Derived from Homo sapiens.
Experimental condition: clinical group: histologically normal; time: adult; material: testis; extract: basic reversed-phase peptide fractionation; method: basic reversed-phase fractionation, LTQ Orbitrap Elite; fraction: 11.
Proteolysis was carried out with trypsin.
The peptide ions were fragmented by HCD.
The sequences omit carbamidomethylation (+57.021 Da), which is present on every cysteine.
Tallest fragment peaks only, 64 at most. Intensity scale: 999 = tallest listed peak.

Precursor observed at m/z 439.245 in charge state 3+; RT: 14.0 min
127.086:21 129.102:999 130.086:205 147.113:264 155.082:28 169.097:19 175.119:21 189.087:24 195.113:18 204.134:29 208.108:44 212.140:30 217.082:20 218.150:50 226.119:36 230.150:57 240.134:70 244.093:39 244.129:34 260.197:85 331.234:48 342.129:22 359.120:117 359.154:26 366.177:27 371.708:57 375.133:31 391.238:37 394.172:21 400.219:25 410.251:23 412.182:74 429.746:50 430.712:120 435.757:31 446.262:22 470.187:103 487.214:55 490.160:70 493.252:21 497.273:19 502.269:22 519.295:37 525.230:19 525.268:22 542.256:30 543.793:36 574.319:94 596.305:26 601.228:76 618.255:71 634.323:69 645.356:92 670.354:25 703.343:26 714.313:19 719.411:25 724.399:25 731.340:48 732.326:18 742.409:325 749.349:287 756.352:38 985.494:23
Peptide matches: {"TKSEKPAGADLAK": "99%"}
Mods: none | Calculated monoisotopic mass: 1314.7143 Da | Share of listed intensity explained: 57% | Bond coverage: 10 of 12 | From protein: Elongin-A (ELOA, Q14241) | Neutral mass: 1314.713 Da | Order not fixed by the main ion series: T1-K2, S3-E4
Fragment assignments:
127.086 21 n/a
129.102 999 y1-18
130.086 205 y1-17
147.113 264 y1
155.082 28 n/a
169.097 19 n/a
175.119 21 n/a
189.087 24 n/a
195.113 18 n/a
204.134 29 n/a
208.108 44 n/a
212.140 30 b2-18
217.082 20 n/a
218.150 50 y2
226.119 36 int. PAG
230.150 57 b2
240.134 70 n/a
244.093 39 int. GAD
244.129 34 n/a
260.197 85 n/a
331.234 48 y3
342.129 22 n/a
359.120 117 n/a
359.154 26 n/a
366.177 27 n/a
371.708 57 b7^2+
375.133 31 n/a
391.238 37 n/a
394.172 21 n/a
400.219 25 b8^2+
410.251 23 n/a
412.182 74 int. PAGAD
429.746 50 n/a
430.712 120 n/a
435.757 31 y9^2+
446.262 22 y4
470.187 103 n/a
487.214 55 n/a
490.160 70 n/a
493.252 21 b10^2+
497.273 19 n/a
502.269 22 n/a
519.295 37 n/a
525.230 19 n/a
525.268 22 int. PAGADL
542.256 30 n/a
543.793 36 y11^2+
574.319 94 b5
596.305 26 n/a
601.228 76 n/a
618.255 71 n/a
634.323 69 n/a
645.356 92 y7
670.354 25 n/a
703.343 26 n/a
714.313 19 n/a
719.411 25 n/a
724.399 25 b7-18
731.340 48 n/a
732.326 18 n/a
742.409 325 b7
749.349 287 n/a
756.352 38 n/a
985.494 23 b10